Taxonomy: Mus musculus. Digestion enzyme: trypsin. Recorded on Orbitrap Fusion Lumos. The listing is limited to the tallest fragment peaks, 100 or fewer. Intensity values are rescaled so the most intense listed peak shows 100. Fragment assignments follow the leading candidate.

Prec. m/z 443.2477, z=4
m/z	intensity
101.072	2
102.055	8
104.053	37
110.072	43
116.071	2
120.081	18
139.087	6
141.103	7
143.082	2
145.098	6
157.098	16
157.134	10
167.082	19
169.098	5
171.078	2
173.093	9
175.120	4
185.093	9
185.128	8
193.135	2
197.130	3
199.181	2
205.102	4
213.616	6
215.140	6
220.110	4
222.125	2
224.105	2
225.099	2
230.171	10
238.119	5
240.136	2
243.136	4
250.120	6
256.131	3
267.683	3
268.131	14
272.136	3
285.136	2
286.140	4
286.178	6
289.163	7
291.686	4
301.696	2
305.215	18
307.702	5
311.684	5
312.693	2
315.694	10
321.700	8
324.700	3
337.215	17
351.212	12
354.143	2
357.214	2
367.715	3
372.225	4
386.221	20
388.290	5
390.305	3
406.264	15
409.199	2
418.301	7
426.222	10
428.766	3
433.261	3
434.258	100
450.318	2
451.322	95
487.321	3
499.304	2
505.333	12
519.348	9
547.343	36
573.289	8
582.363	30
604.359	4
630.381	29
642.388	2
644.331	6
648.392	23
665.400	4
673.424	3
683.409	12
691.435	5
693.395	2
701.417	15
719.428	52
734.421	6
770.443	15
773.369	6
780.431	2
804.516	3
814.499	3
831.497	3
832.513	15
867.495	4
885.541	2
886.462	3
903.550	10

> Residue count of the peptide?
Residue count: 12.

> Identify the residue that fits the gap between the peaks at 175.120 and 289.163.
The interval measures 114.043 and matches asparagine (N), residue mass 114.043.

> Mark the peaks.
immonium E 102.055, immonium H 110.072, immonium F 120.081, y(1) 175.120, y(3)-NH3++ 205.102, y(3)++ 213.616, y(2)-NH3 272.136, y(2) 289.163, intact tag 305.215, b(3)-H2O++ 312.693, b(3)++ 321.700, b(4)++ 386.221, a(1) 390.305, y(3)-NH3 409.199, b(1) 418.301, y(3) 426.222, b(2)-H2O 487.321, b(6)++ 499.304, b(2) 505.333, y(4) 573.289, b(3) 642.388, y(5) 644.331, y(6) 773.369, y(7) 886.462

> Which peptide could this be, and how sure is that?
[+304.2071]-LSHELLEAFHNR
Estimated confidence: 0.99